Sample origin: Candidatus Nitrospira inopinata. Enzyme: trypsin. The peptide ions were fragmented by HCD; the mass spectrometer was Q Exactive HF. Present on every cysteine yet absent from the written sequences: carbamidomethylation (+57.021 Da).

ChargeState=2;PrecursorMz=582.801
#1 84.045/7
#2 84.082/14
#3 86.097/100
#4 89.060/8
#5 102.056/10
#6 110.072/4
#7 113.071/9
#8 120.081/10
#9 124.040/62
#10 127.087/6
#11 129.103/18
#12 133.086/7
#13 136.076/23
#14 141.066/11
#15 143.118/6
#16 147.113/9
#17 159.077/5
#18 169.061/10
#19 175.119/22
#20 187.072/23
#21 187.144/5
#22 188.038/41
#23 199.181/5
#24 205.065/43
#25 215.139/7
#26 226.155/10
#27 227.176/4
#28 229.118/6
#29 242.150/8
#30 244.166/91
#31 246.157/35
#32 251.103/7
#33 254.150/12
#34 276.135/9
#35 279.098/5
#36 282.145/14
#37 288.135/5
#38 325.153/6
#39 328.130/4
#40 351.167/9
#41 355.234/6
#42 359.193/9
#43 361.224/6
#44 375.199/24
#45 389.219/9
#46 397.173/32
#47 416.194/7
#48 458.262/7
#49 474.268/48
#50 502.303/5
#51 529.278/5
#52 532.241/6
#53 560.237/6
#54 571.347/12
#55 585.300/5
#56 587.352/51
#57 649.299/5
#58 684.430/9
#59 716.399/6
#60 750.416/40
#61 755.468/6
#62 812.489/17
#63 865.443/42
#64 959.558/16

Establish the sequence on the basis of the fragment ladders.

The 2+ precursor ion, m/z 582.801, has neutral mass 1163.587 Da.

The y ions, taken from the C-terminus, build up from water plus a proton (19.018):
y1 175.119: +156.101 = R
y2 246.157: +71.038 = A
y3 375.199: +129.042 = E
y4 474.268: +99.069 = V
y5 587.352: +113.084 = L/I
y6 750.416: +163.064 = Y
y7 865.443: +115.027 = D
Delta mass, final y ion to intact peptide (MH+): 299.15 = perhaps L/I + W (order unknown)

Reading, N- to C-terminus: [gap 299.15]DYLVEAR (unresolved stretches are given as masses). Mass does not tell L from I, so L stands for either.

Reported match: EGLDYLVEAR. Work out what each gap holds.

- EGL: calculated 299.148, observed 299.15
Total: 1163.582 Da calculated, 1163.587 Da from the precursor.

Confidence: confident, 99%
Matched peaks:
mz,ion
175.12,y1
246.16,y2
375.20,y3
474.27,y4
587.35,y5
750.42,y6
865.44,y7
187.07,b2
169.06,b2-H2O
282.15,b3-H2O
397.17,b4-H2O
560.24,b5-H2O
102.06,a1
159.08,a2
229.12,int LD
251.10,int DY-CO
279.10,int DY
84.05,immonium E-H2O
86.10,immonium L/I
136.08,immonium Y